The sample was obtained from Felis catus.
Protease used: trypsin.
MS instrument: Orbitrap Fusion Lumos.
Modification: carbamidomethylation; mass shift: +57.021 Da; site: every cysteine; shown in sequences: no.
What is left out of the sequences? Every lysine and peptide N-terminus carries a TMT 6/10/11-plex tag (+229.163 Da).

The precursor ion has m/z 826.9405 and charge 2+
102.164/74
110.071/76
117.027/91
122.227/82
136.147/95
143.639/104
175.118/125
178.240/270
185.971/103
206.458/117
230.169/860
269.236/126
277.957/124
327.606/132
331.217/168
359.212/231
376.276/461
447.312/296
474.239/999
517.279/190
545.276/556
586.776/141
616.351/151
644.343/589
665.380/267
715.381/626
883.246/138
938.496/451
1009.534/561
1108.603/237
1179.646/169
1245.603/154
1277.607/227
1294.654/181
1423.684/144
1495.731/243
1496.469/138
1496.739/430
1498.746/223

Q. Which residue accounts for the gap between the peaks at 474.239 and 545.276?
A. The separation is 71.037, consistent with alanine (A) at residue mass 71.037.

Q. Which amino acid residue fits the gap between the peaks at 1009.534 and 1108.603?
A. gap=99.069; residue=valine (V); residue mass=99.068

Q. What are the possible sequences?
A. EDAVALCSMAK - 0.99

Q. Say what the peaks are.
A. intact tag 230.169 | a1 331.217 | b1 359.212 | y1 376.276 | y2 447.312 | b2 474.239 | a3 517.279 | b3 545.276 | a4 616.351 | b4 644.343 | y4 665.380 | b5 715.381 | y6 938.496 | y7 1009.534 | y8 1108.603 | y9 1179.646 | b10 1277.607

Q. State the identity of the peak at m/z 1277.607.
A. Peak m/z 1277.607 -> b10: the first 10 residues (EDAVALCSMA), charge 1+.

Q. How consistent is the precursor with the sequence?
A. The calculated m/z comes out at 826.9412, for an error of -0.9 ppm.

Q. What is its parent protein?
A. Acyl-CoA dehydrogenase family member 8 (ACAD8, A0ABI7XAX1), residues 345 to 355.

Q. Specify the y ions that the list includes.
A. y1, y2, y4, y6, y7, y8 and y9.